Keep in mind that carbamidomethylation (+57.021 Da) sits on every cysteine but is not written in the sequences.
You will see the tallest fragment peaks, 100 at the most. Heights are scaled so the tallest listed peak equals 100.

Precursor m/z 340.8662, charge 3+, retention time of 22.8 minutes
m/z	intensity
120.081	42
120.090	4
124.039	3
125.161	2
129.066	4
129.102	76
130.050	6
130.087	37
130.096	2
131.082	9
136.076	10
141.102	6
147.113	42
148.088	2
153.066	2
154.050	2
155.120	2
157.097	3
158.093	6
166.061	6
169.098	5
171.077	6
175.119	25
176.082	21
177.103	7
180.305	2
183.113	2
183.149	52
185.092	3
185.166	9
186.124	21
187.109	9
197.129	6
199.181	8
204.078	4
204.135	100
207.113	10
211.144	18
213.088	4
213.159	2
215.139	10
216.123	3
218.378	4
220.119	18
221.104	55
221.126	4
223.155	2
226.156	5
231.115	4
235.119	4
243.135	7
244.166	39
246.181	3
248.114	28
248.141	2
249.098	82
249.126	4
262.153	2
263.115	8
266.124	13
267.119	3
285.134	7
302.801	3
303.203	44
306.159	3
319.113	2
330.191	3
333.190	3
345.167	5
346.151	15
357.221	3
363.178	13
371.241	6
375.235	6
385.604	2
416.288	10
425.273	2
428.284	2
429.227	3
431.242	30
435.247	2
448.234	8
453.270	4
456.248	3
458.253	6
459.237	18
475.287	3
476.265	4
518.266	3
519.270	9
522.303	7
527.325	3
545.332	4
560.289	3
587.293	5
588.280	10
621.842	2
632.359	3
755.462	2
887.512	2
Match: QHPIEIVGK
How sure: 0.99
PTMs: none; Molecular formula: C46H77N13O13; Theoretical neutral mass: 1019.5764 Da; Error: +0.4 ppm; Explained intensity: 48%; Bond coverage: 7 of 8; Protein match: Ketol-acid reductoisomerase (NADP(+)) (ilvC, B4F1U6); Protein's organism: Proteus mirabilis; Observed mass: 1019.577 Da; Order not shown by the fragments: Q1-H2
Interpreted peaks: 147.11 = y1 | 204.14 = y2 | 303.20 = y3 | 416.29 = y4 | 545.33 = y5 | 755.46 = y7 | 266.12 = b2 | 363.18 = b3 | 476.27 = b4 | 129.10 = y1-H2O | 130.09 = y1-NH3 | 186.12 = y2-H2O | 187.11 = y2-NH3 | 527.33 = y5-H2O | 248.11 = b2-H2O | 249.10 = b2-NH3 | 345.17 = b3-H2O | 346.15 = b3-NH3 | 458.25 = b4-H2O | 459.24 = b4-NH3 | 587.29 = b5-H2O | 588.28 = b5-NH3 | 429.23 = b8-NH3^2+ | 453.27 = internal PIEI

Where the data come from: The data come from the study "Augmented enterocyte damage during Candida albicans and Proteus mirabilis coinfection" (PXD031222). Species listed for the study: Candida albicans and Proteus mirabilis HI4320. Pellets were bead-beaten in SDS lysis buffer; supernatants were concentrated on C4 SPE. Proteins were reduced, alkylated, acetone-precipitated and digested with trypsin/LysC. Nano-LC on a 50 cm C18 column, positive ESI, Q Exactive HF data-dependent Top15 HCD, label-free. Conditions of this sample: strain: HI4320; medium: KBM cell culture medium; treatment: none (unconditioned medium); time: 5 h. Digestion enzyme: trypsin. MS/MS acquired on Q Exactive HF.